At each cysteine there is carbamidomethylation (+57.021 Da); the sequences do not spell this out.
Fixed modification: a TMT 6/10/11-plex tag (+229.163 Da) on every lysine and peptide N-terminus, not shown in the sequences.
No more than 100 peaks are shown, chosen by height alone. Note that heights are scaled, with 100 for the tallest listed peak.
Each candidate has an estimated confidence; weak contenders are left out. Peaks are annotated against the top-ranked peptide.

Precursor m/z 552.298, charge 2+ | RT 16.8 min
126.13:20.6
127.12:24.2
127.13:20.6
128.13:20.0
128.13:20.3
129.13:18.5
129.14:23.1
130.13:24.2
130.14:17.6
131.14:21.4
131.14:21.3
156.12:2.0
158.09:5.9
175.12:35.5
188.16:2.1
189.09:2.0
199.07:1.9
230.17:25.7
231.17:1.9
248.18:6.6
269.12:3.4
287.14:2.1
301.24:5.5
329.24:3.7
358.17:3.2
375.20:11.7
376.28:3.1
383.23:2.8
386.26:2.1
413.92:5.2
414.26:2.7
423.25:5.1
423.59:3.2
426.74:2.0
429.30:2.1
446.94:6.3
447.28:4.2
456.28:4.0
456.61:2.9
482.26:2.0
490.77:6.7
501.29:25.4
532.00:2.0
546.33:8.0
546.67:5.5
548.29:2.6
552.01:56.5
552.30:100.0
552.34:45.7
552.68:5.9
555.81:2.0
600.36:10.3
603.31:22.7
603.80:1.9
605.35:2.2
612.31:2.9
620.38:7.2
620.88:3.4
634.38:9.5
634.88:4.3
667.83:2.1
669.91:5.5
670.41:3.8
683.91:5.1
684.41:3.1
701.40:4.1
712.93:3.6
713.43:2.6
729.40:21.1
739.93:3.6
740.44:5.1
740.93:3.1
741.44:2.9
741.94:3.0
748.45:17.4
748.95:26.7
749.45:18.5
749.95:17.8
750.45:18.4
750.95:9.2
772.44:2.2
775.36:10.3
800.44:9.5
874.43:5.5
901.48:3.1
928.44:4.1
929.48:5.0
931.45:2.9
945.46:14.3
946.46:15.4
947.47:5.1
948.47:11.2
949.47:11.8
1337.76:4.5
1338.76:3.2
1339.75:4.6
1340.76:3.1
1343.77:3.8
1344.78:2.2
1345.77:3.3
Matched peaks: {"126.13": "reporter ion", "127.12": "reporter ion", "127.13": "reporter ion", "128.13": "reporter ion", "128.13": "reporter ion", "129.13": "reporter ion", "129.14": "reporter ion", "130.13": "reporter ion", "130.14": "reporter ion", "131.14": "reporter ion", "131.14": "reporter ion", "158.09": "y1-NH3", "175.12": "y1", "230.17": "tag ion", "231.17": "tag ion isotope", "287.14": "y2-NH3", "301.24": "a1", "329.24": "b1", "358.17": "y3-NH3", "375.20": "y3", "386.26": "b2", "501.29": "b3", "552.30": "parent++", "600.36": "b4", "603.31": "y5", "701.40": "a5", "729.40": "b5", "772.44": "a6", "775.36": "y7", "800.44": "b6", "901.48": "a7", "929.48": "b7"}
Candidate sequences: {"VGDVEAER": 0.99}
Elemental formula: C43[13C]4H79N12[15N]O17
Theoretical neutral mass: 1102.5821 Da
Explained intensity: 53%
Backbone bonds with an ion: 7 of 7
Precursor neutral mass: 1102.581 Da

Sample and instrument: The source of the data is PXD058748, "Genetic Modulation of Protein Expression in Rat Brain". Sample from Rattus norvegicus. Recorded for this sample: material: whole brain. The sample was digested using trypsin. The instrument in this experiment was Orbitrap Fusion; ions were fragmented by HCD.